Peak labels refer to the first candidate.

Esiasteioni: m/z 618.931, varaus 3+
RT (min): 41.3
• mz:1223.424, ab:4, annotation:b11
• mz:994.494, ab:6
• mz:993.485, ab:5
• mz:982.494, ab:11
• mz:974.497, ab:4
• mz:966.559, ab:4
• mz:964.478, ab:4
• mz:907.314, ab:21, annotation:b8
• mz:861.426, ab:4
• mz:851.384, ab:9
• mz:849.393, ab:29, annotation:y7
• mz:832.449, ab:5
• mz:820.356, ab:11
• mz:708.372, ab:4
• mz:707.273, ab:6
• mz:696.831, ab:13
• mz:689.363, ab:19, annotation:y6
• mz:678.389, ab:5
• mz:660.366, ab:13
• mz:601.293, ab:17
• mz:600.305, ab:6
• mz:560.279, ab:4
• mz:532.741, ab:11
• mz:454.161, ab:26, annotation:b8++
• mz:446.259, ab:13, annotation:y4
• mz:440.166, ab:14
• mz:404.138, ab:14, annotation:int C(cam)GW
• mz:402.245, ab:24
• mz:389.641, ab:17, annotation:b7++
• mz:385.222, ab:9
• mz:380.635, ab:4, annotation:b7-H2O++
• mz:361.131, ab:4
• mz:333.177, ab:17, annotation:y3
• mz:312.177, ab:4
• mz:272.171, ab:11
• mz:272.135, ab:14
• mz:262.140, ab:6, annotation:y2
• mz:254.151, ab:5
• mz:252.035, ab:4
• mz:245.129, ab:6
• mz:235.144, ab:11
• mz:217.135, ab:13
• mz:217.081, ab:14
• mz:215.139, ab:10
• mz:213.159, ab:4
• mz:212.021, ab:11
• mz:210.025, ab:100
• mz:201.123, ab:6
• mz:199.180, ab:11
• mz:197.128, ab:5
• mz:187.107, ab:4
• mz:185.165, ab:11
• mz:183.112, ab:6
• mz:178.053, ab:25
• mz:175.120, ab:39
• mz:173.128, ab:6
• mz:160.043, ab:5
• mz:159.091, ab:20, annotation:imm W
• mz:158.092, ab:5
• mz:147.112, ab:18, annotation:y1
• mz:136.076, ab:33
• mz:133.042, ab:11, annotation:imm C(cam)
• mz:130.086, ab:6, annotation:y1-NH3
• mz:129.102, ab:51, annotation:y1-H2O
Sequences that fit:
- ADHSHDDEVC(cam)GWIADK: 99%
Mods: carbamidomethylation on C10 | Elemental formula: C77H111N23O29S | Cleavages seen: 9 of 15 | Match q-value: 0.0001 | Measured neutral mass: 1853.771 Da | Residues the ladder does not order: A1-D7

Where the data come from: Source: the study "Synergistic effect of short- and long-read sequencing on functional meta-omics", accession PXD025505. The sample: organism: human gut metagenome; material: feces; clinical group: healthy; extract: protein fraction from sequential DNA/RNA/protein extraction, in-gel tryptic digest. The proteins had been digested by trypsin. The mass spectrometer was Q Exactive HF.